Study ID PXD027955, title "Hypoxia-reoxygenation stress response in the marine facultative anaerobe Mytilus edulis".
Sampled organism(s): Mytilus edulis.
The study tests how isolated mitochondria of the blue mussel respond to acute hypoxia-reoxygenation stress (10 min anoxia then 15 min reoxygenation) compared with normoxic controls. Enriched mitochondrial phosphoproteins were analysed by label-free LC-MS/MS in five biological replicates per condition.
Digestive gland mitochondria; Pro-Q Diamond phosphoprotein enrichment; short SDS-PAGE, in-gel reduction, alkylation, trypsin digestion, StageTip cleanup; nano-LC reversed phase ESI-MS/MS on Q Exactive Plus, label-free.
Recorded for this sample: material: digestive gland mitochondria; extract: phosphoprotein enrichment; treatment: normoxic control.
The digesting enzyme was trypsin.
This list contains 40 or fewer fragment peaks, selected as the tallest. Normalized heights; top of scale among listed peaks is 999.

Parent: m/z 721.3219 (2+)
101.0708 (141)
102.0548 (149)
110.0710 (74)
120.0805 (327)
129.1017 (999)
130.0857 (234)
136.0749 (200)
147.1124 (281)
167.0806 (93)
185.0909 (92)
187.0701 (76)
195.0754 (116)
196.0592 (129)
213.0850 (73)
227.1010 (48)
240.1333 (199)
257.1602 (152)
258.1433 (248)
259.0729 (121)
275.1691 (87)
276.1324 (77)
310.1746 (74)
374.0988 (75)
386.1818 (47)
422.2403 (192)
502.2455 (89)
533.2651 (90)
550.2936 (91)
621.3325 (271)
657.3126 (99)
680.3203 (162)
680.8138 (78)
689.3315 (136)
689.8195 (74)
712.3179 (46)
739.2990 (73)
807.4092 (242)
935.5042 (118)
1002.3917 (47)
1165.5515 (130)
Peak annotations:
ion	m/z
y1	147.1124
y2	275.1691
y3	422.2403
y4	550.2936
y5	621.3325
y6	807.4092
y7	935.5042
y9	1165.5515
y1-H2O	129.1017
y1-NH3	130.0857
y2-H2O	257.1602
y2-NH3	258.1433
y4-NH3	533.2651
b2-CH4SO	213.0850
b2-H2O	259.0729
b3-H2O	374.0988
b8-H2O	1002.3917
a1	102.0548
precursor-H2O 2+	712.3179
int(QF)	276.1324
int(WAQ)	386.1818
Q immonium	101.0708
F immonium	120.0805
Peptide: EM[+15.9949]DDKWAQFQK [very strong]
Modifications: oxidation on M2
Molecular formula: C63H92N16O21S
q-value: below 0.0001
Source protein: SEPT7 (MEDL_45425, A0A8S3TVI5)
Protein positions: 585-595